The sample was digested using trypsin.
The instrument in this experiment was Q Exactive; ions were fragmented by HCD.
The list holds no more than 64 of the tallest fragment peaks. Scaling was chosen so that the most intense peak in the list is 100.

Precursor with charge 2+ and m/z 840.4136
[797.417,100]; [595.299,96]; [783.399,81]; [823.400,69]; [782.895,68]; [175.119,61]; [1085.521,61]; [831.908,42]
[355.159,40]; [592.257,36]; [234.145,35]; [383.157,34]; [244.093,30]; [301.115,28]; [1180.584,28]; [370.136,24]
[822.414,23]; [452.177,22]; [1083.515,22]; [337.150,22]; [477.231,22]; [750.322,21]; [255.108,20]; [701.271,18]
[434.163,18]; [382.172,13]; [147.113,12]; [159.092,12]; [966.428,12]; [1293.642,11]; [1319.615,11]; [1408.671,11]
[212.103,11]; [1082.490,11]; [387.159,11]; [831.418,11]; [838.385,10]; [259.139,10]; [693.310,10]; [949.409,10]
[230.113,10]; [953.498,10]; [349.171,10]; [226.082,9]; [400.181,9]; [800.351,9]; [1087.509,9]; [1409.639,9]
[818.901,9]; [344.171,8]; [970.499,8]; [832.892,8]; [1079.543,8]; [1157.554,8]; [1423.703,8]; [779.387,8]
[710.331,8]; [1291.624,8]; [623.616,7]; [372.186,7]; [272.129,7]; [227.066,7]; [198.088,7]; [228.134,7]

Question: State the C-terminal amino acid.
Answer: R (arginine).

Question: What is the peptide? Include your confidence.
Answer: DRDITLQQDAYWR
Probability correct: 0.99
Other possibilities: none found

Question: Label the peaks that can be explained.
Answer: imm. W (159.092), y1 (175.119), int. QD (244.093), b2-NH3 (255.108), y2-NH3 (344.171), b3-NH3 (370.136), b3 (387.159), b8-NH3^2 (477.231), y4 (595.299), y5-NH3 (693.310), y5 (710.331), y12^2 (782.895), y12^2 isotope (783.399), parent-H2O^2 (831.418), parent-NH3^2 (831.908), y6 (838.385), y7-NH3 (949.409), y7 (966.428), b8 (970.499), y8 (1079.543), b9 (1085.521), y9 (1180.584), a11 (1291.624), y10 (1293.642), b11 (1319.615), y11 (1408.671)

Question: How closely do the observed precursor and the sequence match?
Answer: Taking 840.4104 as the calculated m/z, the error equals +3.8 ppm.